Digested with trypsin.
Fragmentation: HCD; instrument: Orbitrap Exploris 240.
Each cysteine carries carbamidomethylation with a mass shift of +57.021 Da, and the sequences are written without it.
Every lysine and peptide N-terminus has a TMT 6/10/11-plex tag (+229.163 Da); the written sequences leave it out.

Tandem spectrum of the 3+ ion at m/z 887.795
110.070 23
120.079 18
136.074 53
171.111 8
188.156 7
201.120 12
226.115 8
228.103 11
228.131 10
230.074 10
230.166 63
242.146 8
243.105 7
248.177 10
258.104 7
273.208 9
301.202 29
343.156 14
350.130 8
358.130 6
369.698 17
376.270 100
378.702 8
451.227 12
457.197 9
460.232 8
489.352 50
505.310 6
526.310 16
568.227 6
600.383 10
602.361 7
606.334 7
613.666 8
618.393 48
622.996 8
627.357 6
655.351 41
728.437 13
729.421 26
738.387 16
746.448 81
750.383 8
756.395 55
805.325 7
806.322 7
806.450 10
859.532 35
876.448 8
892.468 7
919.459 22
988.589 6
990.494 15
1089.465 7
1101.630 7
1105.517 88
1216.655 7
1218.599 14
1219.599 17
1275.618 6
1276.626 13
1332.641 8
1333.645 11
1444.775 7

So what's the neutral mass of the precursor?
In daltons, 2660.363, from (m/z − 1.00728) × 3.

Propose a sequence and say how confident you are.
APQETYADIGGLDNQIQEIK
Probability correct: 99%
Other possibilities: none found

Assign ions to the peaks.
136.074 is imm. Y; 171.111 is int. IG; 226.115 is int. PQ; 228.131 is int. IGG; 230.074 is int. DN; 230.166 is tag ion; 242.146 is int. QI; 243.105 is int. NQ; 258.104 is int. QE; 273.208 is a1; 301.202 is b1; 343.156 is int. LDN; 350.130 is int. YAD; 358.130 is int. DNQ; 376.270 is y1; 489.352 is y2; 526.310 is b3; 600.383 is y3-H2O; 618.393 is y3; 627.357 is a4; 655.351 is b4; 728.437 is y4-H2O; 729.421 is y4-NH3; 738.387 is b5-H2O; 746.448 is y4; 756.395 is b5; 859.532 is y5; 919.459 is b6; 990.494 is b7; 1101.630 is y7; 1105.517 is b8; 1216.655 is y8; 1218.599 is b9; 1219.599 is b9 13C; 1275.618 is b10; 1332.641 is b11; 1333.645 is b11 13C

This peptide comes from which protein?
26S proteasome regulatory subunit 4 (Psmc1, P62192), residues 179 to 198.

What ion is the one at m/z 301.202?
The peak at m/z 301.202 comes from b1, that is, the first residue (A), charge 1+.